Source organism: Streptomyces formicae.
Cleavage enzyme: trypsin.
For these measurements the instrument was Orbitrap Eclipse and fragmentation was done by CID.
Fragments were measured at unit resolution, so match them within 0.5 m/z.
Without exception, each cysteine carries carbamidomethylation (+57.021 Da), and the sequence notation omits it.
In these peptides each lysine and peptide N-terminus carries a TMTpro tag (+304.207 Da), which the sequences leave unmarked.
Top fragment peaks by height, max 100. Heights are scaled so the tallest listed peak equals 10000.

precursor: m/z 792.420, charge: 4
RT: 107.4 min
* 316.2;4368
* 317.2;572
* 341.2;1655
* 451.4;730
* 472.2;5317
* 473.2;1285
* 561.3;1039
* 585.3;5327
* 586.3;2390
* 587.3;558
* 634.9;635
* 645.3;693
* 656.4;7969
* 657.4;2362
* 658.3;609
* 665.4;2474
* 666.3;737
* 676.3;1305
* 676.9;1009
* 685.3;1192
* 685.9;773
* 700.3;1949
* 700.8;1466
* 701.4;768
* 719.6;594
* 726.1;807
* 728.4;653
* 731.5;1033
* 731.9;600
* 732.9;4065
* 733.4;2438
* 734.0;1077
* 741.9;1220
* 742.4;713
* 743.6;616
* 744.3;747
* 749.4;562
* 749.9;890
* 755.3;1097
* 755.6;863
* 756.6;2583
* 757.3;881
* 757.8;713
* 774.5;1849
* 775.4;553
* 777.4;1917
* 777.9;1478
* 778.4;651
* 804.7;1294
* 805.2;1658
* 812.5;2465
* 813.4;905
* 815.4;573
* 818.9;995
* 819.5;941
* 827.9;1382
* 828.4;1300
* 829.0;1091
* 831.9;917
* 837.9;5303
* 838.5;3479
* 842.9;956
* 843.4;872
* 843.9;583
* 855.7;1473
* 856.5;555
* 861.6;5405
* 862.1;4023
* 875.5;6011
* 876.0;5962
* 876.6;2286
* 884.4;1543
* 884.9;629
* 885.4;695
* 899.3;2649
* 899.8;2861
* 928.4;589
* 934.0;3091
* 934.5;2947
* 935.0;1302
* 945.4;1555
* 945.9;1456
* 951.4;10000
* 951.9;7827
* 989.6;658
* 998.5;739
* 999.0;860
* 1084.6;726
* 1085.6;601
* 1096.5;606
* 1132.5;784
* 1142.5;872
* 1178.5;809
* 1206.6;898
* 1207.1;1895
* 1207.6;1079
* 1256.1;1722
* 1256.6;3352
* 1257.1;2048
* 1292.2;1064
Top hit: TTGTPLTYETLATLVEQCAGVALRPAE
How sure: very strong, 99%
Modifications: only the fixed ones | Molecular formula: C132[13C]7H229N33[15N]2O46S | Cleavages seen: 14 of 26 | Protein's organism: Streptomyces formicae | Measured neutral mass: 3165.651 Da
Annotated peaks: 316.2: y3; 472.2: y4; 473.2: y4 M+1; 585.3: y5; 586.3: y5 M+1; 656.4: y6; 657.4: y6 M+1; 665.4: b4; 666.3: b4 M+1; 700.3: y13(2+); 812.5: y8; 813.4: y8 M+1; 827.9: b13(2+); 842.9: y16(2+); 875.5: b6 or b14-H2O(2+); 884.4: b14(2+); 899.8: y17(2+); 934.0: b15(2+); 989.6: b16-H2O(2+); 999.0: b16(2+); 1142.5: b18(2+); 1206.6: b20(2+); 1256.6: b21(2+); 1292.2: b22(2+)